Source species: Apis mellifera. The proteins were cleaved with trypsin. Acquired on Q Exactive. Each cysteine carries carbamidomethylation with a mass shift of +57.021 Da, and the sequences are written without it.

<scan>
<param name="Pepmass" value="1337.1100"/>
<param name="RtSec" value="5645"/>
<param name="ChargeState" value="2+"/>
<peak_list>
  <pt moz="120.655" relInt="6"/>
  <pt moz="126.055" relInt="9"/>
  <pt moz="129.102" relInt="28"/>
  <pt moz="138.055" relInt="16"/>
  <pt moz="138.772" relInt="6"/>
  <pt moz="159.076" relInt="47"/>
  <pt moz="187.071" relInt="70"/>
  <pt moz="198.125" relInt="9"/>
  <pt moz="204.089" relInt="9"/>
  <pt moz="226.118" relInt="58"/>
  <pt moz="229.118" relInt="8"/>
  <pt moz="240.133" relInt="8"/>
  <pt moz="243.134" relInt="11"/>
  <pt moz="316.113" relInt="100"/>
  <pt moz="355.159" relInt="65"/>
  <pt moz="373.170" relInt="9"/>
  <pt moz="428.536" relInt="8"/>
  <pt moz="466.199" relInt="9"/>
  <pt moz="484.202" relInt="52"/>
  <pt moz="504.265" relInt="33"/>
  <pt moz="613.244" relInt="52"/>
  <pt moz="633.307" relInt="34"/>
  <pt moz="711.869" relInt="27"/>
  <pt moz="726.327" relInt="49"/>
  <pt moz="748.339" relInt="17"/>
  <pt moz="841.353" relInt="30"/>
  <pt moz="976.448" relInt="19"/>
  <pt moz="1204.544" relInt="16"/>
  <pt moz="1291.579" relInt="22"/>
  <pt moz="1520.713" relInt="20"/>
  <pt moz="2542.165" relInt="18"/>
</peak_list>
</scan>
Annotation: 159.08 a2; 187.07 b2; 198.13 int PQ-CO; 226.12 int PQ; 229.12 int ID; 243.13 y2-H2O; 316.11 b3; 355.16 int PQE; 373.17 int DEK; 484.20 int PQEE; 504.27 y4; 613.24 int PQEEE; 633.31 y5; 726.33 int PQEEEI; 748.34 y6; 976.45 y8; 1204.54 y10; 1291.58 y11; 2542.17 b22
Peptide: DAELPQEEEIDLSDIDLDEKDEL
How sure: very likely
Other candidates: none close
Modifications: none
Theoretical neutral mass: 2672.2076 Da
Backbone bonds with an ion: 9 of 22
Measured neutral mass: 2672.205 Da
Order taken from the database: D1-A2, L4-L12, D14-I15, D16-L17, K20-E22